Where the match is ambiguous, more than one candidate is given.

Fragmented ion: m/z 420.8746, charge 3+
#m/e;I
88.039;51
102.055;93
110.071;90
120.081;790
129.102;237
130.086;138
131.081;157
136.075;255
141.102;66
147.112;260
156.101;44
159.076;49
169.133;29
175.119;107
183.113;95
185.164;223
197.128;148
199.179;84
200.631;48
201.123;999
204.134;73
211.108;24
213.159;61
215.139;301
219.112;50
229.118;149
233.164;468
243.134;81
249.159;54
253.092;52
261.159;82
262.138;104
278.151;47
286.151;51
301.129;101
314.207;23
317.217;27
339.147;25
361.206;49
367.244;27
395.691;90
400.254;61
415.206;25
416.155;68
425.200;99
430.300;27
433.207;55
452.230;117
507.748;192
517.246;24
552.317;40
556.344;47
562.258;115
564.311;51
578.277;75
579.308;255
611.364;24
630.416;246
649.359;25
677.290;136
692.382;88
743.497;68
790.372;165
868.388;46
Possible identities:
  DLELLDHYDK (99%)
Mods: none; Formula: C56H85N13O20; Calculated monoisotopic mass: 1259.6034 Da; Error: -1.1 ppm; Matched intensity: 43%; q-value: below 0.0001; Residues whose order the peaks leave open: D1-L2
Ion assignments:
88.039,a1
102.055,E immonium
110.071,H immonium
129.102,y1-H2O
130.086,y1-NH3
136.075,Y immonium
147.112,y1
201.123,a2
211.108,b2-H2O
229.118,b2
262.138,y2
339.147,y5(2+)
395.691,y6(2+)
415.206,precursor-NH3(3+)
416.155,int. DHY
425.200,y3
452.230,y7(2+)
507.748,y8-H2O(2+)
562.258,y4
677.290,y5
790.372,y6
Further peaks fit a co-eluting peptide: VLSLLVAK (2+, m/z 421.79): b2 213.159, y3 317.217, y4 430.300, y6 630.416, y7 743.497

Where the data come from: Material from Nasonia vitripennis was analysed. Peptides were produced with trypsin as the protease. For these measurements the instrument was Q Exactive HF.